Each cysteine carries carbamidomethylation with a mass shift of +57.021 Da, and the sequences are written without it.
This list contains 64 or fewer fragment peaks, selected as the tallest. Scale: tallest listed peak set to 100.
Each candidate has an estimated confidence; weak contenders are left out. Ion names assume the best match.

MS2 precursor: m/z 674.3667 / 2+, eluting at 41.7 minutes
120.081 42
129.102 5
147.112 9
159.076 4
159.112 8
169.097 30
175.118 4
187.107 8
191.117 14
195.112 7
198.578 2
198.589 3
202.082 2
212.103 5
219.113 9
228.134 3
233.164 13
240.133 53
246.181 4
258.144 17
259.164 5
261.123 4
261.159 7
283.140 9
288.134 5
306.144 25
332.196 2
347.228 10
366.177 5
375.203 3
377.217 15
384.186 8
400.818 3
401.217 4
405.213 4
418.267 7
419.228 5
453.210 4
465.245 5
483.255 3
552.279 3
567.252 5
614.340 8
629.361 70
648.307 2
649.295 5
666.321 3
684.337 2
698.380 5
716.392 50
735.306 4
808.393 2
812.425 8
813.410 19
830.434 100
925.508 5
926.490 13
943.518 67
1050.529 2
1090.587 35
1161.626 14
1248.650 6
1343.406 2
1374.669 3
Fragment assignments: 147.112 (y1), 246.181 (y2), 347.228 (y3), 418.267 (y4), 629.361 (y6), 716.392 (y7), 830.434 (y8), 943.518 (y9), 1090.587 (y10), 1161.626 (y11), 1248.650 (y12), 187.107 (b2), 258.144 (b3), 405.213 (b4), 129.102 (y1-H2O), 698.380 (y7-H2O), 812.425 (y8-H2O), 813.410 (y8-NH3), 925.508 (y9-H2O), 926.490 (y9-NH3), 169.097 (b2-H2O), 240.133 (b3-H2O), 159.112 (a2), 377.217 (a4), 159.076 (int SA), 191.117 (int AF-CO), 202.082 (int NS), 212.103 (int PN), 219.113 (int AF), 228.134 (int LN), 233.164 (int FL-CO), 261.159 (int FL), 283.140 (int PNA), 288.134 (int SAF-H2O), 306.144 (int SAF), 332.196 (int AFL), 375.203 (int FLN), 384.186 (int PNAT), 419.228 (int SAFL), 483.255 (int PNATV), 120.081 (F immonium)
Candidate: VSAFLNSPNATVK
Estimated probability: 0.99
Modifications: none | Calculated monoisotopic mass: 1346.7194 Da | Matched intensity: 89% | Bonds covered: 11 of 12 | Residues whose order the peaks leave open: P8-N9

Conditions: The sample material stems from Schistosoma mansoni. Conditions of this sample: material: esophageal fragment of adult worm; time: adult, 45 days after mouse infection. Digestion of the proteins employed trypsin. Mass spectrometer used: Q Exactive HF.